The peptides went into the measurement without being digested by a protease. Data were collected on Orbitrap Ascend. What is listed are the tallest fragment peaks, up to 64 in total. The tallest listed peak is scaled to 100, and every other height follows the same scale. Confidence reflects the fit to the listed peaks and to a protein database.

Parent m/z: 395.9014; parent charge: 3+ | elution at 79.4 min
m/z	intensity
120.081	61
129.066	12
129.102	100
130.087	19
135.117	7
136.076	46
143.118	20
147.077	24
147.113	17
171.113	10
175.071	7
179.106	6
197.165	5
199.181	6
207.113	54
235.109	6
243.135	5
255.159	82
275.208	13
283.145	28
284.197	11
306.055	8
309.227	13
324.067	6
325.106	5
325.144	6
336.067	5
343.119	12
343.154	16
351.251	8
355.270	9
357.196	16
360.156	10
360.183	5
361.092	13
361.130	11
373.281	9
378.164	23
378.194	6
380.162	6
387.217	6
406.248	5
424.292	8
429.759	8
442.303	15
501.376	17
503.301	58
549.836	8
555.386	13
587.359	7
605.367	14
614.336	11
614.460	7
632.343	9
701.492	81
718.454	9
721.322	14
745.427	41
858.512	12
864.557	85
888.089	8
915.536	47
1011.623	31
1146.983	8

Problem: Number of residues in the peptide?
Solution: Residue count: 10.

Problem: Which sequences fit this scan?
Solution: SSFYSLKLIK (0.99)

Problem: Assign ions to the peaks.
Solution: imm F at 120.081, y1-H2O at 129.102, y1-NH3 at 130.087, imm Y at 136.076, a2 at 147.077, y1 at 147.113, b2 at 175.071, y6++ at 351.251, y3-H2O at 355.270, y3 at 373.281, int SLKL at 442.303, y4 at 501.376, y9++ at 549.836, y5 at 614.460, y6 at 701.492, y7 at 864.557, y8 at 1011.623
Probably co-isolated: GVIGLLEPMKK, charge 3, m/z 395.57; its peaks: y2 at 275.208, y3 at 406.248, y4 at 503.301, y5 at 632.343, y6 at 745.427, y7 at 858.512, y8 at 915.536